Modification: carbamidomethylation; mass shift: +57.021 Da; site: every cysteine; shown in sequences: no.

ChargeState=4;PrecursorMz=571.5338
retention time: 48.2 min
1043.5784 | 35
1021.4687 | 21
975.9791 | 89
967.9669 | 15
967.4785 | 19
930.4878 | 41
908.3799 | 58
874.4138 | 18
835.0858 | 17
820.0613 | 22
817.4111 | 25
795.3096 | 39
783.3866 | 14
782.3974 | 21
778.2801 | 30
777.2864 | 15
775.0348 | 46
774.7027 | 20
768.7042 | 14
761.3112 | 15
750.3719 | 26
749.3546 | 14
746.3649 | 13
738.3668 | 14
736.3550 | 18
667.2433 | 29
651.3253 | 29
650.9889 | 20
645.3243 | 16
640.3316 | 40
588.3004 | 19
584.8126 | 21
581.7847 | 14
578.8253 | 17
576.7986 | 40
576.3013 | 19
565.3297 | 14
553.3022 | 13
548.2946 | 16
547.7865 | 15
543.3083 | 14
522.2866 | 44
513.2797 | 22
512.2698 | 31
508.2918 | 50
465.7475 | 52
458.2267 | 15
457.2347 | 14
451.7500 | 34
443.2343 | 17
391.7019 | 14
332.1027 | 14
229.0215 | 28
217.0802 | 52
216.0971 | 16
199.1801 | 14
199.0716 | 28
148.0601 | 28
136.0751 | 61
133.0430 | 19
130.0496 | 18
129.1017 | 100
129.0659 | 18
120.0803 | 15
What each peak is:
b5 588.3004
b7 746.3649
b8 817.4111
b9 930.4878
b9++ 465.7475
b10 1043.5784
b10++ 522.2866
b11++ 578.8253
b18++ 975.9791
b18+++ 650.9889
y2-H2O 216.0971
y2-NH3 217.0802
b9-NH3++ 457.2347
b10-H2O++ 513.2797
b18-NH3++ 967.4785
b18+++ iso1 651.3253
Sequence: KDDTKSAALLLQNDHNADVQS
Confidence: 90%
Molecular formula: C94H155N29O37
Monoisotopic mass: 2282.1139 Da
Backbone bonds with an ion: 7 of 20
Protein's organism: Homo sapiens
Precursor neutral mass: 2282.106 Da

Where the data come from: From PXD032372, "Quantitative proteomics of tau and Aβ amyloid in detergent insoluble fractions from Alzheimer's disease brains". Sample: Homo sapiens. Sample conditions: material: frontal cortex; clinical group: Alzheimer's disease. Digestion enzyme: Lys-N. The instrument was Orbitrap Eclipse, and the fragmentation method was HCD.